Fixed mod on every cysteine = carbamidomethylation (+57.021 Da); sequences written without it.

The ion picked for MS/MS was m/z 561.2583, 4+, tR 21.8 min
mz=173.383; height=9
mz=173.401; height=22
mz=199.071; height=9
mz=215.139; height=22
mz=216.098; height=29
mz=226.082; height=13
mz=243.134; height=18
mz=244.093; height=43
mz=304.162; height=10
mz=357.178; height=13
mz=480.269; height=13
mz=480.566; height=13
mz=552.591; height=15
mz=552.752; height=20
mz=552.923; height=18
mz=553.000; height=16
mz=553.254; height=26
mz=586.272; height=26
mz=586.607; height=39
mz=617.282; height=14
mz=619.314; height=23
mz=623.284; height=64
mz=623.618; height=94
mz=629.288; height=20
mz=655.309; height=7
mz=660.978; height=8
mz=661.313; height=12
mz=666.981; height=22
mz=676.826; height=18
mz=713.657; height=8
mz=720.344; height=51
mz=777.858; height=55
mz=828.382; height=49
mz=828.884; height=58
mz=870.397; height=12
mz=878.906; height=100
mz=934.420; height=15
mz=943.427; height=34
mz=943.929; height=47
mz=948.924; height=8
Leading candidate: NEIETTDSDYDREKLQ(+0.98)ER (prob. 95%)
Elemental formula: C91H144N26O40
Calculated monoisotopic mass: 2241.0033 Da
Error: +0.3 ppm
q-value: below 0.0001
Source protein: Chaperonin GroEL (groL2, A0A0D8FWT3)
Species: Ferrimicrobium acidiphilum
Measured neutral mass: 2241.004 Da
Order taken from the database: N1-E2, Y10-D11, R12-Q16, E17-R18
Assignments: internal EI-CO = 215.139; a2 = 216.098; b2-H2O = 226.082; internal EI = 243.134; b2 = 244.093; y2 = 304.162; b3 = 357.178; y7 2+ = 480.269; y11 3+ = 480.566; y13 3+ = 552.591; y13 3+ isotope = 552.923; y13 3+ 2nd isotope = 553.254; y14 3+ = 586.272; y14 3+ isotope = 586.607; y9 2+ = 619.314; y15 3+ = 629.288; y16 3+ = 666.981; y10 2+ = 676.826; y11 2+ = 720.344; y12 2+ = 777.858; y13 2+ = 828.382; y13 2+ isotope = 828.884; y14-NH3 2+ = 870.397; y14 2+ = 878.906; y15-H2O 2+ = 934.420; y15 2+ = 943.427; y15 2+ isotope = 943.929

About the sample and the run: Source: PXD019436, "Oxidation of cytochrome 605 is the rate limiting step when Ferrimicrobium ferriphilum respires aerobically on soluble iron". The sample comes from Ferrimicrobium acidiphilum DSM 19497. Sample details: run type: fraction series; strain: DSM 19497; material: cells; fraction: basic reverse phase fraction 11. Digestion: trypsin. MS instrument: Orbitrap Fusion | fragmentation: HCD.